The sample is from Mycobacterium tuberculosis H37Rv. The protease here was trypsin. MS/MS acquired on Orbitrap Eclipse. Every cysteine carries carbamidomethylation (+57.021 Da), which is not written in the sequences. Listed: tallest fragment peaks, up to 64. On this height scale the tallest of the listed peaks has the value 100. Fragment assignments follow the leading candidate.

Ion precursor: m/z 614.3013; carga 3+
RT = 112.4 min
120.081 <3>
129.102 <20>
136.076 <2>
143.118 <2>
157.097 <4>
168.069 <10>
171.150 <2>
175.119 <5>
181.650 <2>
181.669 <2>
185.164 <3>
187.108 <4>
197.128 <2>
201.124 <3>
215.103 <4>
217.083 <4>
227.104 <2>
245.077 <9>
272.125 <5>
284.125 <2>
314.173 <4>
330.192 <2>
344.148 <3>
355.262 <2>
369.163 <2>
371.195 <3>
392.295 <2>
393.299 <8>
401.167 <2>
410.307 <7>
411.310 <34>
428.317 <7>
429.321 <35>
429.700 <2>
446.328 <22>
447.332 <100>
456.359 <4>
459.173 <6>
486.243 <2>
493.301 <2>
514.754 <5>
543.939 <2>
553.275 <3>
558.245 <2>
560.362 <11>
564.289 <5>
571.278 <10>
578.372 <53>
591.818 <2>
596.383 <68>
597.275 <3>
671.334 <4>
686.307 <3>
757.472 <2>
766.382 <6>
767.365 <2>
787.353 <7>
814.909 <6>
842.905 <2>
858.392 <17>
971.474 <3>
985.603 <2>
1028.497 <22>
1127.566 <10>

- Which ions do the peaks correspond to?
  1028.497 = y9 | 129.102 = a2 | 858.392 = y7 | 571.278 = y4 | 1127.566 = y10 | 787.353 = y6 | 459.173 = int(DEVD) | 175.119 = y1 | 514.754 = y9^2 | 272.125 = b3 | 564.289 = y10^2 | 314.173 = int(VDV) | 671.334 = y12^2 | 157.097 = b2 | 971.474 = y8 | 371.195 = int(DVVG) | 344.148 = int(VDE) | 686.307 = y5 | 429.700 = y7^2 | 842.905 = y15^2 | 401.167 = b4 | 486.243 = y8^2

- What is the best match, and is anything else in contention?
  GVDEVDVVGIATDHCVR
Estimated probability: 0.99

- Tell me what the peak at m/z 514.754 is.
  The peak at m/z 514.754 is assigned to y9^2, which represents the last 9 residues (GIATDHCVR), charge 2+.